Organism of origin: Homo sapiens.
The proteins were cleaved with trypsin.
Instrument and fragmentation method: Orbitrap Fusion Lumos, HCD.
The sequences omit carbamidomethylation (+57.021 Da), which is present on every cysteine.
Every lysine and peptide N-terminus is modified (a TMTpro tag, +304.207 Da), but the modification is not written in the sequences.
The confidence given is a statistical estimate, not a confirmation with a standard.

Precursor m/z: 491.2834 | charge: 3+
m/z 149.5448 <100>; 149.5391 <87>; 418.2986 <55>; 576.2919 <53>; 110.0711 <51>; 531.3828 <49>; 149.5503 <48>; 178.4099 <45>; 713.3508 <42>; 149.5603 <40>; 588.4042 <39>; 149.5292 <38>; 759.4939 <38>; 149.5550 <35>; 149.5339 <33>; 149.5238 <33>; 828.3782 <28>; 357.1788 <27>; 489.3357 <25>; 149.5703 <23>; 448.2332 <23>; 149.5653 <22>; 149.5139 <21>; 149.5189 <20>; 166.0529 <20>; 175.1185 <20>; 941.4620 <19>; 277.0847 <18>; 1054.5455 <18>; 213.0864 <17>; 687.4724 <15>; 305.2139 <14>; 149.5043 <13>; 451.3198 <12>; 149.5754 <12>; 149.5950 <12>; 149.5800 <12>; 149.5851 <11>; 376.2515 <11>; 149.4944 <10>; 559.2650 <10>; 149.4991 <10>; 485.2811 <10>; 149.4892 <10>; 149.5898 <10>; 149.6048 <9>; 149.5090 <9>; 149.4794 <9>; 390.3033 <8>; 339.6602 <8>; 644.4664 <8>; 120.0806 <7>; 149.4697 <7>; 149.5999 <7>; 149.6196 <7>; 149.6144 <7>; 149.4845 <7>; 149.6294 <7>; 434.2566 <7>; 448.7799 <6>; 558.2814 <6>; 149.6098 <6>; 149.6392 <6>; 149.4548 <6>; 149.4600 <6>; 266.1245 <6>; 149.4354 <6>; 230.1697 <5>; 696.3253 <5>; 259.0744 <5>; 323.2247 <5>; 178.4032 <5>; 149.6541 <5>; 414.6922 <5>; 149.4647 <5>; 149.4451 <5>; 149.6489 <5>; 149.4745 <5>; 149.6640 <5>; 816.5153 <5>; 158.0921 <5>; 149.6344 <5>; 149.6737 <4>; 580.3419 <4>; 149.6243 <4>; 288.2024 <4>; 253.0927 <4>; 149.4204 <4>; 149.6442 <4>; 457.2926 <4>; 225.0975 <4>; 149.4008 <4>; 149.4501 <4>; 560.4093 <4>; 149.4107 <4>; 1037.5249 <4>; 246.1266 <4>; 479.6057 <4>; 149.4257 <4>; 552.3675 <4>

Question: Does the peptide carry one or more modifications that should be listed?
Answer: The answer is no.

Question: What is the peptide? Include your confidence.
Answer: LLLDHQCLR
Conf.: 99%

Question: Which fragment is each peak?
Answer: b1 = 418.2986; y4 = 576.2919; imm(H) = 110.0711; b2 = 531.3828; y5 = 713.3508; b4 = 759.4939; y6 = 828.3782; y5++ = 357.1788; y3 = 448.2332; y1 = 175.1185; y7 = 941.4620; y8 = 1054.5455; intact tag = 305.2139; y4-NH3 = 559.2650; precursor-H2O+++ = 485.2811; a1 = 390.3033; b3 = 644.4664; b5++ = 448.7799; y4-H2O = 558.2814; y5-NH3 = 696.3253; y6++ = 414.6922; y1-NH3 = 158.0921; y2 = 288.2024; y8-NH3 = 1037.5249

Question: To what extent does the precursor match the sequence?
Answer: The calculated value is m/z 491.2840, and the resulting error is -1.2 ppm.

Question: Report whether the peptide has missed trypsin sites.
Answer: No.

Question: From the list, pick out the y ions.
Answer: y1, y2, y3, y4, y5, y6, y7 and y8.

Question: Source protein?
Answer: Homocysteine-responsive endoplasmic reticulum-resident ubiquitin-like domain member 1 protein (HERPUD1, Q15011), residues 62 to 70.